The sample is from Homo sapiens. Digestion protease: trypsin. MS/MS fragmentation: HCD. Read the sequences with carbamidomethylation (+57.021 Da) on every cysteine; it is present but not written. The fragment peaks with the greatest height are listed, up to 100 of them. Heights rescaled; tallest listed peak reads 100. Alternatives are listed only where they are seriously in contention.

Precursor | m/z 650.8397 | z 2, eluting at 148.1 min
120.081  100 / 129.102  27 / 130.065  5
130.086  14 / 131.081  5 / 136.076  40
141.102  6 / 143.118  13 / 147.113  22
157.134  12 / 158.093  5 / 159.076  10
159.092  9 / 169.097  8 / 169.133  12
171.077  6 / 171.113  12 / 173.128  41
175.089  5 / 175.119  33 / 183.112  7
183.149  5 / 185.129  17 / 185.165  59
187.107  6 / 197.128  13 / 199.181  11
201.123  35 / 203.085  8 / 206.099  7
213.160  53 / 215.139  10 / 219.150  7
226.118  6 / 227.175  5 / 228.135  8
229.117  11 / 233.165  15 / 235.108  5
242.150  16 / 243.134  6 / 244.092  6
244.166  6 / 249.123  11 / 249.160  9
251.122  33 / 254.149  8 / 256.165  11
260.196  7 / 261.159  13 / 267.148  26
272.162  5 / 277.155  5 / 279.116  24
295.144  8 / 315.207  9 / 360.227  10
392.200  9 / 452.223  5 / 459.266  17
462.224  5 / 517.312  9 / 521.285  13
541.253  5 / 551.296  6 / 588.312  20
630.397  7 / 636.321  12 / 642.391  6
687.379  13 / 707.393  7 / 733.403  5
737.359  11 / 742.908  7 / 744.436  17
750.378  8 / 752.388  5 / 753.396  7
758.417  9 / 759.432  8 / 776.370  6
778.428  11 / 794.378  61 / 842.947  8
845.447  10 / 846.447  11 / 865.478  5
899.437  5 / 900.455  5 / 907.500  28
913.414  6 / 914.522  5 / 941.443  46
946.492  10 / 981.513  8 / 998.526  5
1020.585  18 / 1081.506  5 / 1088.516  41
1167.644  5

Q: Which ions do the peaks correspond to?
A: {"120.081": "imm(F)", "794.378": "y7", "185.165": "a2", "213.160": "b2", "941.443": "y8", "1088.516": "y9", "175.119": "y1", "521.285": "y4", "737.359": "y6", "360.227": "b3", "776.370": "y7-H2O", "462.224": "y8-H2O++", "158.093": "y1-NH3"}

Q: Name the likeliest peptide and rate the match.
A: VLFFGTDQFAR [almost certain, 99%]